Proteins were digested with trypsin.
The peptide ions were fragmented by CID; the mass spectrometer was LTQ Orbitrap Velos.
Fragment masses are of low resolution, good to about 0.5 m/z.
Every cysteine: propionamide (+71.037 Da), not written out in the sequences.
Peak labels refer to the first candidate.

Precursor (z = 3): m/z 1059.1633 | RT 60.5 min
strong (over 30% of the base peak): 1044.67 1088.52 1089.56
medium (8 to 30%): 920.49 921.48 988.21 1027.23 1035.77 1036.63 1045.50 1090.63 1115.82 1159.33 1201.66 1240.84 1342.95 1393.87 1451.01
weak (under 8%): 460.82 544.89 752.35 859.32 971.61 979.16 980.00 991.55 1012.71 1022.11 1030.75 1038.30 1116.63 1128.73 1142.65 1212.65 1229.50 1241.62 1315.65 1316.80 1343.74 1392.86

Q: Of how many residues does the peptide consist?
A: 29 amino acid residues.

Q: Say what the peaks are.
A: 752.35 = y7; 920.49 = y9; 460.82 = y9²⁺; 991.55 = y10; 1088.52 = y11; 544.89 = y11²⁺; 1201.66 = y12; 1315.65 = y13; 1115.82 = y21²⁺; 1159.33 = y22²⁺; 1240.84 = y23²⁺; 1342.95 = y25²⁺; 1451.01 = y27²⁺; 859.32 = b7; 1229.50 = b11; 988.21 = b17²⁺; 1044.67 = b18²⁺; 1128.73 = b20²⁺; 979.16 = b17-H2O²⁺; 1035.77 = b18-H2O²⁺; 921.48 = y9 M+1; 1089.56 = y11 M+1; 1316.80 = y13 M+1

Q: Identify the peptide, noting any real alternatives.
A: M[Oxidation]QDTGFYSGPEQKDFLNLPAPAASGQSFR (confidence 99%)

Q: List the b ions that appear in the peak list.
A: b7, b11, b17, b18 and b20.

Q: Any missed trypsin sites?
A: 1 skipped, after K13.